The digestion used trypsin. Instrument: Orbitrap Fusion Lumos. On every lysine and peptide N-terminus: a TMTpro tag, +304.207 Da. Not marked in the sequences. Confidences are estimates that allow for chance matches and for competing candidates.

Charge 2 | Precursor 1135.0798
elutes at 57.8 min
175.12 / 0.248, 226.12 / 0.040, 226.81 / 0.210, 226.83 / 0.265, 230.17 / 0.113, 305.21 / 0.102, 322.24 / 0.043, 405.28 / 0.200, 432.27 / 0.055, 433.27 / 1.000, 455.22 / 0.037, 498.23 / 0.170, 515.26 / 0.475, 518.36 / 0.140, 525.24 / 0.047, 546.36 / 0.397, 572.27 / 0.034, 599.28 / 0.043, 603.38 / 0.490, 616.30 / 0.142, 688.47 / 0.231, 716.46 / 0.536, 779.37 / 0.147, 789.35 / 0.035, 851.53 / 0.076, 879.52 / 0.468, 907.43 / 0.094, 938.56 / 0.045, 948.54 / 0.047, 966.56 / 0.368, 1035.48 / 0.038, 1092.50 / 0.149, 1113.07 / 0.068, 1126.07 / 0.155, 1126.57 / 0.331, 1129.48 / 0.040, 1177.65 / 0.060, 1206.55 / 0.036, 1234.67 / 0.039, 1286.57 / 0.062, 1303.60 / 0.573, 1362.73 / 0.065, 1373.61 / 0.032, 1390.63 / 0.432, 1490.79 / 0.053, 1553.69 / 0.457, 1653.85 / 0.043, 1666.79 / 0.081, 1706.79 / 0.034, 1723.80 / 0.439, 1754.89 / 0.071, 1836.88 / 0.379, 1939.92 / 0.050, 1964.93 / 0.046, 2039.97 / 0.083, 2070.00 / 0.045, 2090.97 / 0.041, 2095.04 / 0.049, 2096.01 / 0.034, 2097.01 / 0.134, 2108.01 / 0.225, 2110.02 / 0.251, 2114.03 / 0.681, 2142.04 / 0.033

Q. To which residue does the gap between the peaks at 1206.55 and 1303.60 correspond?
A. The peaks are 97.05 apart, matching proline (P) with residue mass 97.05.

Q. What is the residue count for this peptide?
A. Residues: 17.

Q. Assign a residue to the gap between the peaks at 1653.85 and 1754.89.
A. Gap: 101.04 | Match: threonine (T) | Residue mass: 101.05

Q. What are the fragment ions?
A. b1 at 433.27; y11 at 1303.60; b4 at 716.46; b3 at 603.38; y4 at 515.26; b5 at 879.52; y13 at 1553.69; y15 at 1723.80; y12 at 1390.63; b2 at 546.36; y16 at 1836.88; b6 at 966.56; p-NH3++ at 1126.57; y1 at 175.12; a4 at 688.47; a1 at 405.28; y4-NH3 at 498.23; p-H2O++ at 1126.07; y9 at 1092.50; y6 at 779.37; y5 at 616.30; a2 at 518.36; cleaved tag at 305.21; y7 at 907.43; y14 at 1666.79; a5 at 851.53; b13 at 1754.89; b10 at 1362.73; y11-NH3 at 1286.57; b8 at 1177.65; b11 at 1490.79; b16 at 2095.04; b6-H2O at 948.54; internal PNGQQ at 525.24; a6 at 938.56; y5-NH3 at 599.28; b12 at 1653.85; internal PQ at 226.12; b9 at 1234.67; y8 at 1035.48; y10 at 1206.55; y15-NH3 at 1706.79; y12-NH3 at 1373.61

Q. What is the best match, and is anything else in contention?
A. QIGIYSPNGQQYTPQDR
Reliability: confident, 99%

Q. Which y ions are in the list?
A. y1, y4, y5, y6, y7, y8, y9, y10, y11, y12, y13, y14, y15 and y16.